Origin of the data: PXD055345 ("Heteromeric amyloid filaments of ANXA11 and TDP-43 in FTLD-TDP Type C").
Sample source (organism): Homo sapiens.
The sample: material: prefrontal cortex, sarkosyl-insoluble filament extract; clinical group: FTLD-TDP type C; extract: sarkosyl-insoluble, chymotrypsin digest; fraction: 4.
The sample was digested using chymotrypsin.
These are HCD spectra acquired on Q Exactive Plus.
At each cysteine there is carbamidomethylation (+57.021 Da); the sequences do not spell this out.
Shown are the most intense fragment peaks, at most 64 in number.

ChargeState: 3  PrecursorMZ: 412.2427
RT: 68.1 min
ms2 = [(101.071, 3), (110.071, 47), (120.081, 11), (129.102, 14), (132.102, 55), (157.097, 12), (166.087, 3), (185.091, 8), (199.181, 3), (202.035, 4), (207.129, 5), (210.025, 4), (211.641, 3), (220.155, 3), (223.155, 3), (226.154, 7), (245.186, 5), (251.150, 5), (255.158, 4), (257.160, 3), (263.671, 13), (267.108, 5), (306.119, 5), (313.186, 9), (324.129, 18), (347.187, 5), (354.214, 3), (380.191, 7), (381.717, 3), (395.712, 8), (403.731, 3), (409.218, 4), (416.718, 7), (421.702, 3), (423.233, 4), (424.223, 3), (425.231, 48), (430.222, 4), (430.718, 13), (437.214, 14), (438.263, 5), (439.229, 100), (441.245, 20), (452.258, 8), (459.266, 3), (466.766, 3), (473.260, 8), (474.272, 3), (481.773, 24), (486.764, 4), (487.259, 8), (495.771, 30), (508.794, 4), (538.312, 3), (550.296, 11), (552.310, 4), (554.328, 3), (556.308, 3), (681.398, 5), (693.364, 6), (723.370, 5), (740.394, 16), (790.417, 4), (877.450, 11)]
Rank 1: SPKQIGEHLLL (99%)
Mods: none | Calculated monoisotopic mass: 1233.7081 Da | Mass error: -1.5 ppm | Matched intensity: 65% | Cleavages seen: 8 of 10 | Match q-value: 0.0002 | From protein: Mitochondrial outer membrane protein SLC25A46 (SLC25A46, Q96AG3) | Residues the ladder does not order: S1-P2, G6-E7
Ion assignments:
ion	m/z
b8^2+	439.229
y1	132.102
immonium H	110.071
b9^2+	495.771
b4	441.245
int(GEH)	324.129
b7	740.394
int(IGEH)	437.214
b8-NH3^2+	430.718
b3^2+	157.097
b8	877.450
b3	313.186
b2	185.091
b9-NH3^2+	487.259
int(EHL)	380.191
int(PK)	226.154
y6	681.398
y2	245.186
int(EH)	267.108
b7-NH3	723.370
int(GEH-H2O)	306.119
int(HL)	251.150
b9-H2O^2+	486.764
b10^2+	552.310
b4-H2O	423.233
b8-H2O^2+	430.222
immonium Q	101.071
int(HL-CO)	223.155
b5	554.328
int(KQ)	257.160
int(PKQ)	354.214